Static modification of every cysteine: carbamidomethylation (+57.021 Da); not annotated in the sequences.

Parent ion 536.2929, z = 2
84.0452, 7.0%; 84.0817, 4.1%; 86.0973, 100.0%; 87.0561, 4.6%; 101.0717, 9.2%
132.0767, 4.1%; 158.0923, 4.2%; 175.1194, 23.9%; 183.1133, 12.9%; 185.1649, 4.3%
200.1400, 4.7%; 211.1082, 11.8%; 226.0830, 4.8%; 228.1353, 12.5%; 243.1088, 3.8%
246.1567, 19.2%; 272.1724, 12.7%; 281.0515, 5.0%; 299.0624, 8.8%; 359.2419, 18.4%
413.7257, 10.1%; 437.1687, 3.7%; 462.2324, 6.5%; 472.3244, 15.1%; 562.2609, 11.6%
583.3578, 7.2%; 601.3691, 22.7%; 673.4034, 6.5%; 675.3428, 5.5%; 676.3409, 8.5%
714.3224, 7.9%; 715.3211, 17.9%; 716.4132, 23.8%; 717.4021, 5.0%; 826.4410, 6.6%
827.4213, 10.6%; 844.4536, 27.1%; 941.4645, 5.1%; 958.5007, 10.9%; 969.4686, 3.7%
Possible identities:
* LNQDELLAR: 99%
PTMs: none; Elemental formula: C45H78N14O16; Calculated mass: 1070.5720 Da; Precursor error: -0.7 ppm; Intensity explained: 68%; Cleavages seen: 7 of 8; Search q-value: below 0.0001; Neutral mass: 1070.571 Da
Fragment annotation:
84.0452, 7.0% <imm E-18>; 84.0817, 4.1% <?>; 86.0973, 100.0% <imm L/I>; 87.0561, 4.6% <imm N>; 101.0717, 9.2% <imm Q>
132.0767, 4.1% <?>; 158.0923, 4.2% <y1-17>; 175.1194, 23.9% <y1>; 183.1133, 12.9% <?>; 185.1649, 4.3% <?>
200.1400, 4.7% <a2>; 211.1082, 11.8% <b2-17>; 226.0830, 4.8% <?>; 228.1353, 12.5% <b2>; 243.1088, 3.8% <int(NQ)>
246.1567, 19.2% <y2>; 272.1724, 12.7% <?>; 281.0515, 5.0% <?>; 299.0624, 8.8% <?>; 359.2419, 18.4% <y3>
413.7257, 10.1% <y7-18(2+)>; 437.1687, 3.7% <?>; 462.2324, 6.5% <?>; 472.3244, 15.1% <y4>; 562.2609, 11.6% <?>
583.3578, 7.2% <y5-18>; 601.3691, 22.7% <y5>; 673.4034, 6.5% <?>; 675.3428, 5.5% <?>; 676.3409, 8.5% <?>
714.3224, 7.9% <?>; 715.3211, 17.9% <?>; 716.4132, 23.8% <?>; 717.4021, 5.0% <?>; 826.4410, 6.6% <b7>
827.4213, 10.6% <y7-17>; 844.4536, 27.1% <y7>; 941.4645, 5.1% <y8-17>; 958.5007, 10.9% <y8>; 969.4686, 3.7% <?>

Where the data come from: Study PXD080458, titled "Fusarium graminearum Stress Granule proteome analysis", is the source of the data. The sample was prepared from Fusarium graminearum. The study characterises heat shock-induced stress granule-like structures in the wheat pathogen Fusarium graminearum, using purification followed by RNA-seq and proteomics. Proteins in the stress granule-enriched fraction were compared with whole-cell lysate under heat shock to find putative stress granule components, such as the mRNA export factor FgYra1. Recorded for this sample: extract: stress granule-enriched fraction. The sample was digested using trypsin. Measurements were performed with Q Exactive as the instrument.